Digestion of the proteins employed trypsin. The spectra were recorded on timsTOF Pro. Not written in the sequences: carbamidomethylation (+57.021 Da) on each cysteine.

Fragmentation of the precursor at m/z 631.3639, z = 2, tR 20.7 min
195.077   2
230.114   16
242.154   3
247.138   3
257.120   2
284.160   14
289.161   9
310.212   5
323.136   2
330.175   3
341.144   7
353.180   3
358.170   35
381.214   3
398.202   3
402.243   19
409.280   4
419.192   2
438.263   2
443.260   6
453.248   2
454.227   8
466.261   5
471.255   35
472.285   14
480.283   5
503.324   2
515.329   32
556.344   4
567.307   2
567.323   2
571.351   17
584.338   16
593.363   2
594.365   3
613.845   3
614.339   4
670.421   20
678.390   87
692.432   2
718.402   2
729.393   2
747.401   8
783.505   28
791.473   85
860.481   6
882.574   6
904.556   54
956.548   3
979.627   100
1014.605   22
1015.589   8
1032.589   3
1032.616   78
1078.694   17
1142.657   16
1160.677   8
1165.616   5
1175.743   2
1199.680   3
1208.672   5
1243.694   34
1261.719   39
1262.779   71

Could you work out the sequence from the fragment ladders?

The precursor ion (m/z 631.3639, charge 2+) has a neutral mass of 1260.713 Da.

y-ion series, C-terminus onward, starting at 19.018 (water plus a proton):
y2 289.161: +270.143 = tentatively N + R, order unknown
y3 402.243: +113.082 = L/I
y4 515.329: +113.086 = L/I
y5 678.390: +163.061 = Y
y6 791.473: +113.083 = L/I
y7 904.556: +113.083 = L/I
y8 1032.616: +128.060 = Q
y9 1160.677: +128.061 = Q
From the last y ion up to MH+: 101.04 = T

The b ions, taken from the N-terminus, build up from a proton (1.007):
b2 230.114: +229.107 = tentatively Q + T, order unknown
b3 358.170: +128.056 = Q
b4 471.255: +113.085 = L/I
b5 584.338: +113.083 = L/I
b6 747.401: +163.063 = Y
b7 860.481: +113.080 = L/I
Between the last b ion and the whole peptide (MH+ - H2O): 383.23 = a stretch that the mass alone does not identify

Together the steps give TQQLLYLL[270.143 Da], with each open stretch written as its mass. L = Leu or Ile.

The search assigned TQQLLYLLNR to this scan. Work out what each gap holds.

270.143 = NR (calculated 270.144)
The peptide's calculated mass is 1260.719 Da.

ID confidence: 99%
Assigned peaks:
ion	m/z
y5	678.39
y6	791.47
y8	1032.62
y7	904.56
p	1261.72
b3	358.17
b4	471.26
y4	515.33
y3	402.24
b5	584.34
b2	230.11
y2	289.16
y9	1160.68
y8-NH3	1015.59
b4-NH3	454.23
b6	747.40
b3-NH3	341.14
a4	443.26
b7	860.48
a5	556.34
b8-NH3	956.55
a3	330.18
b6-H2O	729.39
b4-H2O	453.25
b5-NH3	567.31
internal LLYL	503.32
Probable co-eluting peptide: SPVPVLVVPVTR [z=2] - b3 284.16, b4 381.21, y4 472.29, b5 480.28, y5 571.35, b6 593.36, y6 670.42, b7 692.43, y7 783.51, y8 882.57, y9 979.63, y10 1078.69, y11 1175.74